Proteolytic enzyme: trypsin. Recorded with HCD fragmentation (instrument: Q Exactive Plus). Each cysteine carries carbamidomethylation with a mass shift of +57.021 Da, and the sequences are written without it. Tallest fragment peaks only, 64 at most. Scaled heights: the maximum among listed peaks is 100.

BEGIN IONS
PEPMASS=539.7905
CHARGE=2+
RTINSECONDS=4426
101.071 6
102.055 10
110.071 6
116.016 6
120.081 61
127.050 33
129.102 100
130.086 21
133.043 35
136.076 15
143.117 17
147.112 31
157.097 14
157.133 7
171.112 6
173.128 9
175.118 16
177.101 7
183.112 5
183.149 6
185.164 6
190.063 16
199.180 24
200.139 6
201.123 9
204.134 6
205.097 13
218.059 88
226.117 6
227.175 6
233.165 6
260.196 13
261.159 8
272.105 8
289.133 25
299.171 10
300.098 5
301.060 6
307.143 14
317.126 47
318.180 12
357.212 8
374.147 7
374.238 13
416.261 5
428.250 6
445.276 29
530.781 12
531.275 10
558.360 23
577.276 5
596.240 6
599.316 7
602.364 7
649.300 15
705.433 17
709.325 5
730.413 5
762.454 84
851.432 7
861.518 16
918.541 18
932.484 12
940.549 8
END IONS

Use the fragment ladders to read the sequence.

The 2+ precursor at m/z 539.7905 corresponds to a neutral mass of 1077.566 Da.

The y ladder begins at 19.018 (water plus a proton) and is read from the C-terminus:
y1 147.112: +128.094 = K
y2 260.196: +113.084 = L/I
y3 374.238: +114.042 = N
y4 445.276: +71.038 = A
y5 558.360: +113.084 = L/I
y6 705.433: +147.073 = F
y7 762.454: +57.021 = G
y8 861.518: +99.064 = V
y9 918.541: +57.023 = G
MH+ - last y ion: 160.03 = C(+57.02)

The b ladder begins at 1.007 (a proton) and is read from the N-terminus:
b2 218.059: +217.052 = maybe C(+57.02) + G; order not shown
b3 317.126: +99.067 = V
b4 374.147: +57.021 = G

Matched peptide: CGVGFIANLK. Calculated mass: 1077.564 Da. Caveat: nothing in these steps tells L from I.

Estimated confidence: firm
Ions assigned: 120.081 [immonium F], 129.102 [y1-18], 130.086 [y1-17], 133.043 [a1], 147.112 [y1], 157.097 [internal GV], 177.101 [internal GF-28], 190.063 [a2], 205.097 [internal GF], 218.059 [b2], 233.165 [internal FI-28], 260.196 [y2], 261.159 [internal FI], 289.133 [a3], 299.171 [internal IAN], 317.126 [b3], 318.180 [internal GFI], 357.212 [y3-17], 374.147 [b4], 374.238 [y3], 428.250 [y4-17], 445.276 [y4], 530.781 [precursor-18^2+], 531.275 [precursor-17^2+], 558.360 [y5], 705.433 [y6], 762.454 [y7], 861.518 [y8], 918.541 [y9]